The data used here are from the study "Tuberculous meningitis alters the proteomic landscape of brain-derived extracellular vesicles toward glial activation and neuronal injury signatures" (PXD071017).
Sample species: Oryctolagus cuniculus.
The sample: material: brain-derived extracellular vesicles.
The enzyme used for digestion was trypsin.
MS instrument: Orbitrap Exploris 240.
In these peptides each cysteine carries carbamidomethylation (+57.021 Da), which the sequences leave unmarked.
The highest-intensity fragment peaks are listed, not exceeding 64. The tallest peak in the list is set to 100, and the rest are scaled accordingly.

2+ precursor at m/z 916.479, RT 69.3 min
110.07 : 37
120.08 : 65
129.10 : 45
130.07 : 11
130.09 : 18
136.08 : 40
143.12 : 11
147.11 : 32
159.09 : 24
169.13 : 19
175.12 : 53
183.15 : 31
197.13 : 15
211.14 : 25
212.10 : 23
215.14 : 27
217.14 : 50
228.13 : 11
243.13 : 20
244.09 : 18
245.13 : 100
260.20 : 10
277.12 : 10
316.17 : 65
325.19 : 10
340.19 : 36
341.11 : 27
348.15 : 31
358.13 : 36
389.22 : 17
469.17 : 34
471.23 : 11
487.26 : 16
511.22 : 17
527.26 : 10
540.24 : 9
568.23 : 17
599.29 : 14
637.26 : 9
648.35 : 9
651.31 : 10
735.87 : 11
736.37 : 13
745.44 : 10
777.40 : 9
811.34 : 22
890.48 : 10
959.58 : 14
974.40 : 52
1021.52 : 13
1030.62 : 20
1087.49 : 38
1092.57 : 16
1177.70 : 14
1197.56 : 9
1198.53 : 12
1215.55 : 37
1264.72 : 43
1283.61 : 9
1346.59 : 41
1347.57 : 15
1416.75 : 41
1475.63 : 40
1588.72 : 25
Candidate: [Gln->pyro-Glu]-QNDQVSFATLVEELKK
Match confidence: confident
Competing matches: none
Protein match: Kinectin 1 (KTN1, G1SZR7); Order taken from the database: Q1-D3, V11-K15
Annotation: 147.11 y1, 745.44 y6, 959.58 y8, 1030.62 y9, 1177.70 y10, 1264.72 y11, 341.11 b3, 469.17 b4, 568.23 b5, 974.40 b9, 1087.49 b10, 129.10 y1-18, 130.09 y1-17, 637.26 b6-18, 540.24 a5, 358.13 internal NDQ, 120.08 F immonium
Likely interfering peptide: FPLEMQIYCFDVDR [z=2] - 175.12 y1, 245.13 b2, 389.22 y3, 487.26 b4, 651.31 y5, 811.34 y6, 1215.55 y9, 1346.59 y10, 1475.63 y11, 1588.72 y12